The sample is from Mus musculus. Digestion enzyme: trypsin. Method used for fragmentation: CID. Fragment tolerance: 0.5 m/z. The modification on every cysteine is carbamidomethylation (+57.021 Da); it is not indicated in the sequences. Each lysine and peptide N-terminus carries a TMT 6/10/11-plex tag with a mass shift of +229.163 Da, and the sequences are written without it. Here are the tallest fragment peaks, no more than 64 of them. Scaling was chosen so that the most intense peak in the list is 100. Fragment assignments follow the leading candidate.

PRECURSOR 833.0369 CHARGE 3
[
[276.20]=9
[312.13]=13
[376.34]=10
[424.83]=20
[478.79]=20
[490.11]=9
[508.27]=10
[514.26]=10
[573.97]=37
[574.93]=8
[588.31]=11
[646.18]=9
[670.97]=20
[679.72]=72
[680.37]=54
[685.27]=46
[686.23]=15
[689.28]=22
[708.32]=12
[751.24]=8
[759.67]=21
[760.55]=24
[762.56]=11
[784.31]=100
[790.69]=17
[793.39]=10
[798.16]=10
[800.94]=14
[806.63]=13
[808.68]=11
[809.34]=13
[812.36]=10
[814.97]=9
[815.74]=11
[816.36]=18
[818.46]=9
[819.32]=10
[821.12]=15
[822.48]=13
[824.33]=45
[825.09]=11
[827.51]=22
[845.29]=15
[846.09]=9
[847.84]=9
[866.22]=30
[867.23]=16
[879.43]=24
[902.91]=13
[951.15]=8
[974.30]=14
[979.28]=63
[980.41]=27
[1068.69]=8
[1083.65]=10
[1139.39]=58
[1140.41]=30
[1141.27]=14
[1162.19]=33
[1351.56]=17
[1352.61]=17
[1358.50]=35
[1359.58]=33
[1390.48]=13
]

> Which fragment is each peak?
312.13 = y2+; 490.11 = b2-H2O+ or b7++; 508.27 = b2+; 573.97 = y9++; 588.31 = y4+; 679.72 = y11++; 685.27 = y5+; 686.23 = y5+ M+1; 708.32 = b4+; 759.67 = y12++; 762.56 = b12++; 809.34 = b5+; 816.36 = y13++; 845.29 = y6+; 866.22 = b6+; 867.23 = b6+ M+1; 974.30 = y7+; 979.28 = b7+; 980.41 = b7+ M+1; 1139.39 = b8+; 1140.41 = b8+ M+1; 1162.19 = b18++; 1351.56 = b10+; 1352.61 = b10+ M+1; 1358.50 = y11+; 1359.58 = y11+ M+1; 1390.48 = b11-H2O+

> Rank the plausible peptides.
YDEATGLCPDGDECPYLHR (confident, 99%)

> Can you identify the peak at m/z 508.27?
m/z 508.27 corresponds to b2+, i.e. the first 2 residues (YD), charge 1+.

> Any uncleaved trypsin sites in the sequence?
None present.

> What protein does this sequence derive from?
Putative E3 ubiquitin-protein ligase UNKL (Unkl, Q5FWH2), residues 84 to 102.

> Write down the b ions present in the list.
b2, b4, b5, b6, b7, b8, b10, b12 and b18.